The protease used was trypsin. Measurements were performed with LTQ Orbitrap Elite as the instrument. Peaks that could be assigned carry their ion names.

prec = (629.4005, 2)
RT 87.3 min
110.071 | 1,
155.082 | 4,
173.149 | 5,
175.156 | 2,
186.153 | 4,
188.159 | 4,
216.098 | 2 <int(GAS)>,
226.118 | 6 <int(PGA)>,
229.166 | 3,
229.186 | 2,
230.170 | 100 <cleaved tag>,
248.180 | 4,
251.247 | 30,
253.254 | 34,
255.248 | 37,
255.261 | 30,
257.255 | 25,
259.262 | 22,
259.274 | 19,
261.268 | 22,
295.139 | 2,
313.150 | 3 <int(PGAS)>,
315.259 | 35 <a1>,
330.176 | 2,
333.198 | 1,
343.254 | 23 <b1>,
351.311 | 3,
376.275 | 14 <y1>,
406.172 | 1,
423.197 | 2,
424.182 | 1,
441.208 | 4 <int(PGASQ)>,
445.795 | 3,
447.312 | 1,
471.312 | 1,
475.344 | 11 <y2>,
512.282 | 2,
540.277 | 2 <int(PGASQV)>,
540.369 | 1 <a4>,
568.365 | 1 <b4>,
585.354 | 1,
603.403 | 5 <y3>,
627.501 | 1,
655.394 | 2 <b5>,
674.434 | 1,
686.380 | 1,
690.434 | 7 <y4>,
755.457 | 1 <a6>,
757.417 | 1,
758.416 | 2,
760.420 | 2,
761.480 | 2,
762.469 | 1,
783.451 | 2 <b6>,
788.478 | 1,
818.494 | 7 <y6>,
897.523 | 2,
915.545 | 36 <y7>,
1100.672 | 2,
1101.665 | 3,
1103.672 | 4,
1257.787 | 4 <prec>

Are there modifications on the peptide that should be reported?
Affirmative: a TMT 6/10/11-plex tag on the N-terminus and a TMT 6/10/11-plex tag on K8.

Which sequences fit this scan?
1) [TMT6plex]-IPGASQVK[TMT6plex] (0.99)

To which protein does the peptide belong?
Protein kinase domain-containing protein, cytoplasmic (MGAL_10B068120, A0A8B6FWP9), residues 335 to 342.